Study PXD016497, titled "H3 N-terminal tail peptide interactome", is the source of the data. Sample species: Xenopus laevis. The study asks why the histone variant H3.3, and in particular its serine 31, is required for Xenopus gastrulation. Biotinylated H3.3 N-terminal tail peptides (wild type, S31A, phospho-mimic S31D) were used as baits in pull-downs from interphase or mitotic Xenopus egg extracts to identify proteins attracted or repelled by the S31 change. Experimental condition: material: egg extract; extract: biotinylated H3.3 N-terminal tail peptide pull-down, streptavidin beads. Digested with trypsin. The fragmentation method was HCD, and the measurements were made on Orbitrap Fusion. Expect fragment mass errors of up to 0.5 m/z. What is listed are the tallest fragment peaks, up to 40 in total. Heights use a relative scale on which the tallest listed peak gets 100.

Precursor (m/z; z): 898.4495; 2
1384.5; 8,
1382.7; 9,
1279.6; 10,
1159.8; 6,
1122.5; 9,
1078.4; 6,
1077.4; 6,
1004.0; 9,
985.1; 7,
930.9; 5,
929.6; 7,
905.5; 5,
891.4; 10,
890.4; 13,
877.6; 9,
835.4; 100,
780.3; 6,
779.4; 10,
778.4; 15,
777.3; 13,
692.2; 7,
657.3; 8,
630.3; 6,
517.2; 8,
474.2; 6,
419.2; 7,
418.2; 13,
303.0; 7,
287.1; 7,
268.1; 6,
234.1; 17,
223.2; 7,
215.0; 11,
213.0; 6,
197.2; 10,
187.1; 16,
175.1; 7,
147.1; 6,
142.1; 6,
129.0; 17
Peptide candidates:
1. LTAQCTTDSNMLVAISK [0.99]
PTMs: none
Precursor mass error: -0.6 ppm
Explained intensity: 34%
Bonds covered: 7 of 16
Neutral mass: 1794.884 Da
Order not fixed by the main ion series: L1-T2, A3-Q4, C5-T7, D8-M11, L12-V13, A14-I15
Ions assigned:
129.0,y1-H2O+
147.1,y1+
187.1,a2+
197.2,b2-H2O+
215.0,b2+
234.1,y2+
268.1,b3-H2O+
418.2,y4+
517.2,y5+ or b5+
630.3,y6+
890.4,p-NH3++
1077.4,y10+
1279.6,b12+ or y12+
1382.7,y13+